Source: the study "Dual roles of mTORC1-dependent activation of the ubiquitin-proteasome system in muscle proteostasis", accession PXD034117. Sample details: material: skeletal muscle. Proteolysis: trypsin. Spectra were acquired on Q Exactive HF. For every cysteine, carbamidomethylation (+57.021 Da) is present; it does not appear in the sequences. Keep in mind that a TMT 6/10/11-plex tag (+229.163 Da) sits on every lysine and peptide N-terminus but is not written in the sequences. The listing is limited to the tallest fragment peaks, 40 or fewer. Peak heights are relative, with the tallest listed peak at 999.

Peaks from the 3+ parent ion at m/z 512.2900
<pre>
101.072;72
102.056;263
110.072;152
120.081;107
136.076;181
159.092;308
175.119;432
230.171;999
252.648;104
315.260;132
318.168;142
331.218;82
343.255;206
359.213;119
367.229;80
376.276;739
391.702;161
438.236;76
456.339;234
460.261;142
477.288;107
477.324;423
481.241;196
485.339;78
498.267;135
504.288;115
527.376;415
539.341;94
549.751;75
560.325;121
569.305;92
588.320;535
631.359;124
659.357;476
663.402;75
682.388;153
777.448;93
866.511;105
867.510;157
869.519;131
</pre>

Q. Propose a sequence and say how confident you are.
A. ETQAVNWTK
Confidence: 0.90

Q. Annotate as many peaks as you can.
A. 101.072 Q immonium, 102.056 E immonium, 159.092 W immonium, 230.171 intact tag, 331.218 a1, 359.213 b1, 376.276 y1, 460.261 b2, 477.324 y2, 560.325 a3, 588.320 b3, 631.359 a4, 659.357 b4, 663.402 y3, 777.448 y4
Probably mixed in: IIAPPER, charge 2, m/z 512.82; its peaks: 175.119 y1, 456.339 b2, 498.267 y4, 527.376 b3, 569.305 y5, 682.388 y6